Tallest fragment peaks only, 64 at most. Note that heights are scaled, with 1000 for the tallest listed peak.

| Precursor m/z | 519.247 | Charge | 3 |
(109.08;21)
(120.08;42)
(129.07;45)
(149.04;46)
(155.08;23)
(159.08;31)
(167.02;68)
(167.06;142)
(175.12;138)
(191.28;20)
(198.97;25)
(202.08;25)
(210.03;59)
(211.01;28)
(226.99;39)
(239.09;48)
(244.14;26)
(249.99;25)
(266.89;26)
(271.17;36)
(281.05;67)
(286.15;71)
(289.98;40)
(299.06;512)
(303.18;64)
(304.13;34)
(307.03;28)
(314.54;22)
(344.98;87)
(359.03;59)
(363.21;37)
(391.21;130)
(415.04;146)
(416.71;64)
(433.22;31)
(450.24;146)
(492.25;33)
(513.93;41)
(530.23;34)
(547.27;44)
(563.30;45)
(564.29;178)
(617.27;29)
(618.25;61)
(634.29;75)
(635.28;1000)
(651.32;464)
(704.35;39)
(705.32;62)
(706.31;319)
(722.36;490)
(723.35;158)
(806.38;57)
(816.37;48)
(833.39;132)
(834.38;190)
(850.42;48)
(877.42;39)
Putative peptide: RSFEDAQASNFQR
Confidence in the match: 99%
Close rivals: none
Calculated monoisotopic mass: 1554.7175 Da; Intensity explained: 65%; Bonds covered: 10 of 12; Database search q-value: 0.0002
Ions assigned: 175.12 = y1 | 303.18 = y2 | 450.24 = y3 | 564.29 = y4 | 651.32 = y5 | 722.36 = y6 | 850.42 = y7 | 244.14 = b2 | 391.21 = b3 | 635.28 = b5 | 706.31 = b6 | 834.38 = b7 | 286.15 = y2-NH3 | 433.22 = y3-NH3 | 634.29 = y5-NH3 | 705.32 = y6-NH3 | 833.39 = y7-NH3 | 416.71 = y7-H2O++ | 617.27 = b5-H2O | 618.25 = b5-NH3 | 363.21 = a3 | 806.38 = a7 | 159.08 = int. AS | 202.08 = int. SN | 120.08 = imm. F

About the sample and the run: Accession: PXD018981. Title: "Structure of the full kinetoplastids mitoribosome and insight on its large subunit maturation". Organisms in this study: Leishmania tarentolae and Trypanosoma cruzi cruzi. Cryo-EM study of mitoribosomes purified from the kinetoplastid parasites Leishmania tarentolae and Trypanosoma cruzi. Proteomics of the purified mitoribosome samples identifies their protein composition. The two species are analysed separately, without a treatment comparison. Protease: trypsin. Recorded on Q Exactive.